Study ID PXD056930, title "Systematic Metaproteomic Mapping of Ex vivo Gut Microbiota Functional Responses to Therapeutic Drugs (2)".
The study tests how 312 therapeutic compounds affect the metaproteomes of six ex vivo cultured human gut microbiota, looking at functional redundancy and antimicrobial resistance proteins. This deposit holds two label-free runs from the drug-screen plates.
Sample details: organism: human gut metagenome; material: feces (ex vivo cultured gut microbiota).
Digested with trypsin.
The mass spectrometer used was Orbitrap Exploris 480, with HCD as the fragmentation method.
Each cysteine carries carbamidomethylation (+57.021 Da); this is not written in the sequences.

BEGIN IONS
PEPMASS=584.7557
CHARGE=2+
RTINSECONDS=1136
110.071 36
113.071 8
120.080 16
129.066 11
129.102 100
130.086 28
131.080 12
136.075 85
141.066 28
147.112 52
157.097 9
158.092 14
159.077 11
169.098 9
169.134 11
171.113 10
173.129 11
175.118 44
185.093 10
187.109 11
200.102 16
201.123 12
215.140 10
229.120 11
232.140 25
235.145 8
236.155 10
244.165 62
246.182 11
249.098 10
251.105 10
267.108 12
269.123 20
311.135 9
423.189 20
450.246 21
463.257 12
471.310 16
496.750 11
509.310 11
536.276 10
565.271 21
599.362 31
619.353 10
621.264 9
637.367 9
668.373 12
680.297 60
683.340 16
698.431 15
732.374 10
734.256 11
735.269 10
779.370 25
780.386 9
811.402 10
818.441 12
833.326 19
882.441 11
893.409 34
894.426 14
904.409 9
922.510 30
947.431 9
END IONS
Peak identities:
175.118 y(1) +R
232.140 y(2) +G
450.246 y(4) +FA
565.271 y(5) +D
680.297 y(6) +D
779.370 y(7) +V
893.409 y(8) +N
129.066 b(2) +AG
158.092 y(1)-NH3
120.080 imm F
Ranked matches:
1. AGM[Oxidation]NVDDFAGR (99%)
PTMs: oxidation on M3 | Explained intensity: 22% | Cleavages seen: 8 of 10 | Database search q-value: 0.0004 | Observed mass: 1167.497 Da